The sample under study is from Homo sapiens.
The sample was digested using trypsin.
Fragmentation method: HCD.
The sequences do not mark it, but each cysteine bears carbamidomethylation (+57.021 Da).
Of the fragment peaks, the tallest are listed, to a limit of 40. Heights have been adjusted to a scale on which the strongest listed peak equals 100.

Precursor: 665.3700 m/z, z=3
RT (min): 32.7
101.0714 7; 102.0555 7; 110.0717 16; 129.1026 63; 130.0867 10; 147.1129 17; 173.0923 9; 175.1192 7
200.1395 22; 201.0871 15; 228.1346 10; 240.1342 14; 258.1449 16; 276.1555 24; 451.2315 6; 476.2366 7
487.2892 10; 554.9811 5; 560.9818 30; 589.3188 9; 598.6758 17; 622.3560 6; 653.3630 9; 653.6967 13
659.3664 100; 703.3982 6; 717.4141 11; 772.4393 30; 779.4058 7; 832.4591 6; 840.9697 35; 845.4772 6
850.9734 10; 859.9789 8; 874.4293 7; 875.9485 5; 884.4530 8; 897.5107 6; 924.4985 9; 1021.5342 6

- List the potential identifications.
  EAIHSQLLEKQKIAEEK [0.99]

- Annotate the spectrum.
  147.1129 y1, 276.1555 y2, 476.2366 y4, 589.3188 y5, 717.4141 y6, 845.4772 y7, 487.2892 y8^2, 772.4393 y13^2, 840.9697 y14^2, 560.9818 y14^3, 897.5107 y15^2, 598.6758 y15^3, 622.3560 y16^3, 201.0871 b2, 451.2315 b4, 779.4058 b7, 1021.5342 b9, 703.3982 b12^2, 859.9789 b15^2, 924.4985 b16^2, 129.1026 y1-H2O, 130.0867 y1-NH3, 258.1449 y2-H2O, 832.4591 y14-NH3^2, 850.9734 b15-H2O^2, 102.0555 a1, 173.0923 a2, 659.3664 parent-H2O^3, 101.0714 Q immonium, 110.0717 H immonium